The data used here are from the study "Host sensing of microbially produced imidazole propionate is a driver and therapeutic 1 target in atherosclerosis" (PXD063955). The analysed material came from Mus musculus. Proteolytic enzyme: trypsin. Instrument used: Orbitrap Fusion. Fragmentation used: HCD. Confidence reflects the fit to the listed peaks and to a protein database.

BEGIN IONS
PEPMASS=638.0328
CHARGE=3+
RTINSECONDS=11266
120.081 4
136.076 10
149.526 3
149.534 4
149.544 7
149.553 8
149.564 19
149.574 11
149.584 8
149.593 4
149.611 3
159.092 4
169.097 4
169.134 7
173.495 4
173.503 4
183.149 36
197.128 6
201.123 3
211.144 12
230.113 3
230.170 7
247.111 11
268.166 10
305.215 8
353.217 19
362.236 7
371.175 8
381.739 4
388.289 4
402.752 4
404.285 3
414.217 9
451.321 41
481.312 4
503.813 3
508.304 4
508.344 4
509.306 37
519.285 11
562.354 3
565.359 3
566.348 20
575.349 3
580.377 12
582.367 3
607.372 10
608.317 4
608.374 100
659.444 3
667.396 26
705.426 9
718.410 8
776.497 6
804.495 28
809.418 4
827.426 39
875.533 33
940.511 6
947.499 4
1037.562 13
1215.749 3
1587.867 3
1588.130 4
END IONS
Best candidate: [+304.2071]-GFVPVAPIC[+57.0215]TDK[+304.2071]
Confidence: near certain
Other contenders: none
Precursor error: -1.0 ppm | Backbone bonds with an ion: 11 of 11 | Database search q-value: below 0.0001 | From protein: Putative protein-lysine deacylase ABHD14B (Abhd14b, Q8VCR7) | Species: Mus musculus | Precursor neutral mass: 1911.077 Da
Peak assignments: 120.081 = imm. F, 169.097 = int(AP), 169.134 = int(VP-CO), 183.149 = int(PI-CO), 197.128 = int(VP), 211.144 = int(PI), 268.166 = int(PVA), 305.215 = whole tag, 362.236 = b1, 371.175 = int(PIC[+57.0215]), 414.217 = y4++, 451.321 = y1, 481.312 = a2, 509.306 = b2, 519.285 = y6++, 566.348 = y2, 580.377 = a3, 608.374 = b3, 667.396 = y3, 705.426 = b4, 776.497 = a5, 804.495 = b5, 809.418 = y4-H2O, 827.426 = y4, 875.533 = b6, 940.511 = y5, 1037.562 = y6